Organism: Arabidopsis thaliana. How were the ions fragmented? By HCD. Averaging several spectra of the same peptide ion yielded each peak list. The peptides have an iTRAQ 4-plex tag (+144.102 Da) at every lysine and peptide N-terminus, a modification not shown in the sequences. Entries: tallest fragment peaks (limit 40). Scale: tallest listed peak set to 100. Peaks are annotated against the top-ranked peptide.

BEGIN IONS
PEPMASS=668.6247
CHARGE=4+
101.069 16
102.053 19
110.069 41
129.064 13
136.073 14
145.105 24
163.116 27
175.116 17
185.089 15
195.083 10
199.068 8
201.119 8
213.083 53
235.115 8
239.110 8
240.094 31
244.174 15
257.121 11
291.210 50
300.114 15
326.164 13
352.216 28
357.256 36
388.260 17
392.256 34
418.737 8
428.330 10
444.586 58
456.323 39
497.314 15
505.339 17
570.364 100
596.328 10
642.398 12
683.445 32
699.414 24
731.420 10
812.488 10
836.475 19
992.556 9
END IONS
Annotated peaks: 291.21 is y1+, 392.26 is y2+, 505.34 is y3+, 642.40 is y4+, 699.41 is y5+, 836.48 is y6+, 418.74 is y6++, 992.56 is y8+, 596.33 is y10++, 244.17 is b1+, 357.26 is b2+, 456.32 is b3+, 570.36 is b4+, 683.45 is b5+, 812.49 is b6+, 428.33 is a3+, 185.09 is internal-SP, 195.08 is internal-HG, 213.08 is internal-PD, 257.12 is internal-QQ, 300.11 is internal-SPD, 326.16 is internal-PDI, 101.07 is imm Q, 102.05 is imm E, 110.07 is imm H, 145.11 is cleaved tag
Best match: VLVNIEQQSPDIAQGVHGHLTK (prob. 0.99)
Modifications: only the fixed ones
Chemical formula: C112[13C]6H195N33[15N]2O35
Backbone bonds with an ion: 14 of 21
Order taken from the database: Q7-I12, A13-Q14, G15-V16